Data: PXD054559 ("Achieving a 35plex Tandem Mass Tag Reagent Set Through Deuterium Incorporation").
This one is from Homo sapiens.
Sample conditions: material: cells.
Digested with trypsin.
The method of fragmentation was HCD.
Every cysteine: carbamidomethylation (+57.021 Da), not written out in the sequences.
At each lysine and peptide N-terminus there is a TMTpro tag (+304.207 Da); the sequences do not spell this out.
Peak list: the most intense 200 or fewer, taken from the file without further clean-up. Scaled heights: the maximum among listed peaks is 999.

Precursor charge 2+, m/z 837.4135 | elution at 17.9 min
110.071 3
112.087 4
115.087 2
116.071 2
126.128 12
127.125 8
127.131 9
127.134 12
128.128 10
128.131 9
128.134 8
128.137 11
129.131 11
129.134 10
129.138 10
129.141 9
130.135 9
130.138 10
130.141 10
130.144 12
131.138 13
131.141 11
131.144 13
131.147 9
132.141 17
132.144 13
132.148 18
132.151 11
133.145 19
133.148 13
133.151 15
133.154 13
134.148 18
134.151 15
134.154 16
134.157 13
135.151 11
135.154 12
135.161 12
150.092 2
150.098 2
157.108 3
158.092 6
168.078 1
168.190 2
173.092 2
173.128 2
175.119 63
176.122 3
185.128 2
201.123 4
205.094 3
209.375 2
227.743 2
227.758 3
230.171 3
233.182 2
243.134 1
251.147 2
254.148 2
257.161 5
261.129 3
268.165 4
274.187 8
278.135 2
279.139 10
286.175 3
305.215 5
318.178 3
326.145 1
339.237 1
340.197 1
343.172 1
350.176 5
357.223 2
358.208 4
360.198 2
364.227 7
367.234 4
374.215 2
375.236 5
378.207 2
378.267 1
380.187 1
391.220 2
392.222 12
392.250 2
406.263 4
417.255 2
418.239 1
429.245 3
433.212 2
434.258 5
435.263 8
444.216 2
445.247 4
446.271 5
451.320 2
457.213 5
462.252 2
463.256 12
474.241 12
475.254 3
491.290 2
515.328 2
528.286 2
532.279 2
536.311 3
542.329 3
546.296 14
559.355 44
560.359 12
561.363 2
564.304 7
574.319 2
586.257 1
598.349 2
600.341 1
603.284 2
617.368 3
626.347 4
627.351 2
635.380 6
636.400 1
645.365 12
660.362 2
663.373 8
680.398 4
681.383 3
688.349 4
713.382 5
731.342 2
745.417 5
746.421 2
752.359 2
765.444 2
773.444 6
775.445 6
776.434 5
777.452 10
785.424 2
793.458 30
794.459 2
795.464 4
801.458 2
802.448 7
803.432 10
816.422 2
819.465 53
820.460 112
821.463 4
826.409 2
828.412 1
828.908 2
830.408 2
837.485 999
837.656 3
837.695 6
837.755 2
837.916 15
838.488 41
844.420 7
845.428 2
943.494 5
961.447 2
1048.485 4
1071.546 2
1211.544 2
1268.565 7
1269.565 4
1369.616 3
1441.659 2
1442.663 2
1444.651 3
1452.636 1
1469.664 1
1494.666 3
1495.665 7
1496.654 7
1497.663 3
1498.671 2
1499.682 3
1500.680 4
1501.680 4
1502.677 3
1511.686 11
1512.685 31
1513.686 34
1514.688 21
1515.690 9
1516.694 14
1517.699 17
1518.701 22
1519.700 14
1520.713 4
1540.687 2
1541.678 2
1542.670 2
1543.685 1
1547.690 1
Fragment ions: y1 +R (175.119), y3 +GQ (360.198), y4 +N (474.241), y5 +E (603.284), y6 +Q (731.342), y7 +V (830.408), y8 +M (961.447), y9 +S (1048.485), y10 +Y (1211.544), y11 +G (1268.565), b1 +T (406.263), b3 +GY (626.347), b4 +S (713.382), b5 +M (844.420), b6 +V (943.494), b7 +Q (1071.546), y1-H2O (157.108), y1-NH3 (158.092), y3-NH3 (343.172), y4-NH3 (457.213), y5-NH3 (586.257), b5-H2O (826.409), a1 (378.267), a3 (598.349), a5 (816.422), p-H2O²⁺ (828.412), p-NH3²⁺ (828.908), immonium R-NH3 (112.087), cleaved tag (305.215), tag reporter (126.128), tag reporter (127.125), tag reporter (127.131), tag reporter (127.134), tag reporter (128.128), tag reporter (128.131), tag reporter (128.134), tag reporter (128.137), tag reporter (129.131), tag reporter (129.134), tag reporter (129.138), tag reporter (129.141), tag reporter (130.135), tag reporter (130.138), tag reporter (130.141), tag reporter (130.144), tag reporter (131.138), tag reporter (131.141), tag reporter (131.144), tag reporter (131.147), tag reporter (132.141), tag reporter (132.144), tag reporter (132.148), tag reporter (132.151), tag reporter (133.145), tag reporter (133.148), tag reporter (133.151), tag reporter (133.154), tag reporter (134.148), tag reporter (134.151), tag reporter (134.154), tag reporter (134.157), tag reporter (135.151), tag reporter (135.154), tag reporter (135.161), y1 isotope (176.122), b3 isotope (627.351), b5 isotope (845.428), y11 isotope (1269.565)
Best match: TGYSMVQENGQR
Confidence: near certain
Formula: C63[13C]7H113N19[15N]2O24S
Calculated monoisotopic mass: 1672.8164 Da
Cleavages seen: 10 of 11
Taxon: Homo sapiens
Neutral mass: 1672.812 Da